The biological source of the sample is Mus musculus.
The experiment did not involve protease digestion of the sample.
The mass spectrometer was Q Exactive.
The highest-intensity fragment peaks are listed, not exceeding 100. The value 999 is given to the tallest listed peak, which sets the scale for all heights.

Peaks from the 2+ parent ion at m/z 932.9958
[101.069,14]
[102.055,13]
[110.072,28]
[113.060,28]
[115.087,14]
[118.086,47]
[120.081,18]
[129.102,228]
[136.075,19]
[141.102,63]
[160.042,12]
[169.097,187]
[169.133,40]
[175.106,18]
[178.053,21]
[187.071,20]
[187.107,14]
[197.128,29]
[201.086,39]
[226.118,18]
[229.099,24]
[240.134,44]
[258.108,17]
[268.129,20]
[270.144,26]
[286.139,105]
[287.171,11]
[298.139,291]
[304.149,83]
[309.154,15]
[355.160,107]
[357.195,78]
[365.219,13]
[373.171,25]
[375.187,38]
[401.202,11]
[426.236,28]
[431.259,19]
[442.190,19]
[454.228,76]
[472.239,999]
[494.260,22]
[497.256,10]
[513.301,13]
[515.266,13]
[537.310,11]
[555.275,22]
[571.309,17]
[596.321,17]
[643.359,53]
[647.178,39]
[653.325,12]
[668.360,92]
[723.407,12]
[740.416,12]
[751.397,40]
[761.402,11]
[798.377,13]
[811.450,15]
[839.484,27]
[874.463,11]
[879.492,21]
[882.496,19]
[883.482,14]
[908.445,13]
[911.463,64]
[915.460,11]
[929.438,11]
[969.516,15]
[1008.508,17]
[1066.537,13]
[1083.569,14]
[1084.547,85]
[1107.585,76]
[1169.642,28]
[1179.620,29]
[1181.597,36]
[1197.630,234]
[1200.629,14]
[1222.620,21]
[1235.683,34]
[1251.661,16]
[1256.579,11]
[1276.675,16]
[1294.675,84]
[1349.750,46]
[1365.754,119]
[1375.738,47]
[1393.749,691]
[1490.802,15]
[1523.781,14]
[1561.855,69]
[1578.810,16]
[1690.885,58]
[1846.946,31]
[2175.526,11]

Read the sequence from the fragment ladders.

Given a precursor m/z of 932.9958 and a charge of 2+, the neutral mass equals 1863.977 Da.

y fragments, read from the C-terminus, starting with one water and one proton (19.018):
y1 118.086: +99.068 = V
y2 175.106: +57.020 = G
y3 304.149: +129.043 = E
y4 375.187: +71.038 = A
y5 472.239: +97.052 = P
y6 571.309: +99.070 = V
y7 668.360: +97.051 = P
y(n) 1222.620: +554.260 = residues not identified by this step
y(n) 1578.810: +356.190 = residues not identified by this step
Taking the last y ion from MH+ leaves 286.17 = residues not identified by this step

b ladder, read from the N-terminal end, beginning with a proton (1.007):
b(n) 287.171: +286.164 = residues not identified by this step
b(n) 515.266: +228.095 = tentatively D + L/I, or E + V, or M + P, or N + N, order unknown
b(n) 643.359: +128.093 = K
b(n) 740.416: +97.057 = P
b(n) 811.450: +71.034 = A
b(n) 969.516: +158.066 = tentatively A + S, or G + T, order unknown
b(n) 1084.547: +115.031 = D
b(n) 1197.630: +113.083 = L/I
b(n) 1294.675: +97.045 = P
b(n) 1393.749: +99.074 = V
b(n) 1490.802: +97.053 = P
b(n) 1690.885: +200.083 = tentatively A + E, order unknown
Subtract the last b ion from the whole peptide (MH+, less water): 156.09 = tentatively R, or G + V, order unknown

Combined: <286.164><228.095>KPA<158.066>DLPVPAEGV. These steps give only the mass of each gap. I and L are not distinguished.

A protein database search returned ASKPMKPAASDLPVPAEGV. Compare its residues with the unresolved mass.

ASK accounts for the 286.164 gap (calc. 286.164).
PM accounts for the 228.095 gap (calc. 228.093).
AS accounts for the 158.066 gap (calc. 158.069).
Whole peptide: calculated 1863.976 Da, measured 1863.977.

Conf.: secure
Interpreted peaks: 118.09 is y(1), 175.11 is y(2), 304.15 is y(3), 375.19 is y(4), 472.24 is y(5), 571.31 is y(6), 668.36 is y(7), 1222.62 is y(13), 1578.81 is y(16), 287.17 is b(3), 515.27 is b(5), 643.36 is b(6), 740.42 is b(7), 811.45 is b(8), 969.52 is b(10), 1084.55 is b(11), 1197.63 is b(12), 1294.68 is b(13), 1393.75 is b(14), 1490.80 is b(15), 1690.89 is b(17), 874.46 is b(18)^2+, 286.14 is y(3)-H2O, 454.23 is y(5)-H2O, 270.14 is b(3)-NH3, 497.26 is b(5)-H2O, 1066.54 is b(11)-H2O, 1179.62 is b(12)-H2O, 1276.68 is b(13)-H2O, 1375.74 is b(14)-H2O, 1365.75 is a(14), 141.10 is internal PA-CO, 169.10 is internal PA, 169.13 is internal PV-CO, 187.07 is internal EG, 197.13 is internal PV, 201.09 is internal AE, 229.10 is internal PM, 240.13 is internal PAA, 258.11 is internal AEG, 298.14 is internal PAE, 355.16 is internal PAEG, 357.20 is internal KPM, 365.22 is internal PVPA, 442.19 is internal PAASD, 494.26 is internal PVPAE, 555.28 is internal PAASDL, 596.32 is internal PMKPAA, 102.06 is immonium E